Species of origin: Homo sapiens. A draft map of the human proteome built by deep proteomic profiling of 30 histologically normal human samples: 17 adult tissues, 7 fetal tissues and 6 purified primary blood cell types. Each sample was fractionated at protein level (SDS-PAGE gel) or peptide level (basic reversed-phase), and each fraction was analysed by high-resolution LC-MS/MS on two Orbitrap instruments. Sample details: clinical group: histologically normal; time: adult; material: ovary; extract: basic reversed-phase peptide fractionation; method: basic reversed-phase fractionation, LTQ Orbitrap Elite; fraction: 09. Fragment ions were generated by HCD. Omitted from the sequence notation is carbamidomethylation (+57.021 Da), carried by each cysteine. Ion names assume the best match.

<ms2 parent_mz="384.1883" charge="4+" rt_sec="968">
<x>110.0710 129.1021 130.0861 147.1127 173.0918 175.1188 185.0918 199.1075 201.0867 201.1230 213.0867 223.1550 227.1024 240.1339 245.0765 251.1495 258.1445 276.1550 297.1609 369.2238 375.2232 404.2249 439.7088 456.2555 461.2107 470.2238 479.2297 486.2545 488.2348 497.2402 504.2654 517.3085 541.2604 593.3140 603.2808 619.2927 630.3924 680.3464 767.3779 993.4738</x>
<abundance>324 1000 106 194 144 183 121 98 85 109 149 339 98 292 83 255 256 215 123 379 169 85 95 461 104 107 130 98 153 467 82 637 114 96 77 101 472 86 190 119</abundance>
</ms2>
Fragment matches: 175.1188 -> y1 +R; 369.2238 -> y3 +PP; 456.2555 -> y4 +S; 593.3140 -> y5 +H; 297.1609 -> y5(2+); 680.3464 -> y6 +S; 767.3779 -> y7 +S; 993.4738 -> y9 +PE; 497.2402 -> y9(2+); 603.2808 -> y11(2+) +PD; 488.2348 -> y13(3+) +EK; 201.0867 -> b2 +AE; 541.2604 -> b5 +KPD; 439.7088 -> y8-H2O(2+); 173.0918 -> a2; 470.2238 -> internal EKPD; 110.0710 -> imm. H
Sequence: AEKPDPESSHSPPR
Certainty: 99%
Chemical formula: C64H100N20O24 | Precursor mass error: +1.4 ppm | Share of listed intensity explained: 38% | Source protein: Ubiquinone biosynthesis protein COQ9, mitochondrial (COQ9, O75208) | Position in protein: 68-81 | Protein's organism: Homo sapiens | Observed mass: 1532.724 Da | Order not fixed by the main ion series: P4-D5, P6-E7